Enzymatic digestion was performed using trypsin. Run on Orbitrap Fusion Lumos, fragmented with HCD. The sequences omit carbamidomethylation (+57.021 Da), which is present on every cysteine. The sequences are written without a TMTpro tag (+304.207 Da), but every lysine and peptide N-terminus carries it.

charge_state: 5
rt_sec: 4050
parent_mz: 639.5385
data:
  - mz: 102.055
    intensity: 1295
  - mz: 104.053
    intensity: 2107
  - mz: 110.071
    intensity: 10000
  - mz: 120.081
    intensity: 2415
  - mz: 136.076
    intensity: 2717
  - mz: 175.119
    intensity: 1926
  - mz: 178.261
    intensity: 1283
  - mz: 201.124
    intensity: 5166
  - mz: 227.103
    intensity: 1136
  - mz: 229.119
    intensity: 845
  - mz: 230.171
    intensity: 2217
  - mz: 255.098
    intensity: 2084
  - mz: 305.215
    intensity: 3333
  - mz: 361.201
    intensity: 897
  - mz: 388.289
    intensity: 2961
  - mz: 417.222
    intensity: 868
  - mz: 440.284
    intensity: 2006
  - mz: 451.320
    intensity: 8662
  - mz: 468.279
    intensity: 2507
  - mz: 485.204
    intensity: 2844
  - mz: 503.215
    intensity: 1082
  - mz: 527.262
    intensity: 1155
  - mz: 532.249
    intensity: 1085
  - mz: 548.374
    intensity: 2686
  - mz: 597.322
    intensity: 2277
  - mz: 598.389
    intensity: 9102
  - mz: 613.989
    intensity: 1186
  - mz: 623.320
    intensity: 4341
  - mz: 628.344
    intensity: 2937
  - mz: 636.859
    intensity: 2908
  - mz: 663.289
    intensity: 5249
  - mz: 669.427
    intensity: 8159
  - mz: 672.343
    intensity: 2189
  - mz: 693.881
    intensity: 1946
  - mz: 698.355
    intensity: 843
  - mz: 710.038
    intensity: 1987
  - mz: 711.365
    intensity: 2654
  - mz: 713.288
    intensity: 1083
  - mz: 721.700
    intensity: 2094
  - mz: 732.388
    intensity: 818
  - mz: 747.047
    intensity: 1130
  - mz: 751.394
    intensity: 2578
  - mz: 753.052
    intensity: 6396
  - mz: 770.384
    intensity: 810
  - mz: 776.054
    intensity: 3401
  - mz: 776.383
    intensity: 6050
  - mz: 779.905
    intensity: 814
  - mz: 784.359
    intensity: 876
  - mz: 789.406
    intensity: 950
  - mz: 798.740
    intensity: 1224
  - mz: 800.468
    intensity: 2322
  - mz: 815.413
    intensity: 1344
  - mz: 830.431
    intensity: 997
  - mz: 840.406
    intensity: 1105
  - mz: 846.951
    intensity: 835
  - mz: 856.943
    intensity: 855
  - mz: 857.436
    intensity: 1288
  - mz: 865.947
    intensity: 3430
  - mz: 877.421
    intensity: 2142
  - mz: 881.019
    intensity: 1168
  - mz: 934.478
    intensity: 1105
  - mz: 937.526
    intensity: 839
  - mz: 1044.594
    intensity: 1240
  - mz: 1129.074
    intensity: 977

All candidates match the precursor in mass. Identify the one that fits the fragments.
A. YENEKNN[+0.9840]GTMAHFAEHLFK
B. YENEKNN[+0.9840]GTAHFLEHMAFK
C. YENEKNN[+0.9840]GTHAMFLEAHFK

B: YENEKNN[+0.9840]GTAHFLEHMAFK.

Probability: 98%
Assigned peaks:
* 451.32 = y1
* 598.39 = y2
* 669.43 = y3
* 800.47 = y4
* 937.53 = y5
* 732.39 = y9^2
* 846.95 = y12^2
* 468.28 = b1
* 597.32 = b2
* 711.37 = b3
* 840.41 = b4
* 636.86 = b5^2
* 693.88 = b6^2
* 751.39 = b7^2
* 779.91 = b8^2
* 830.43 = b9^2
* 865.95 = b10^2
* 934.48 = b11^2
* 623.32 = b11^3
* 672.34 = b12^3
* 710.04 = b13^3
* 1129.07 = b14^2
* 753.05 = b14^3
* 798.74 = b15^3
* 628.34 = b5-NH3^2
* 856.94 = b10-H2O^2
* 857.44 = b10-NH3^2
* 440.28 = a1
* 527.26 = int HFLE
* 102.06 = E immonium
* 104.05 = M immonium
* 110.07 = H immonium
* 120.08 = F immonium
* 136.08 = Y immonium
* 305.22 = intact tag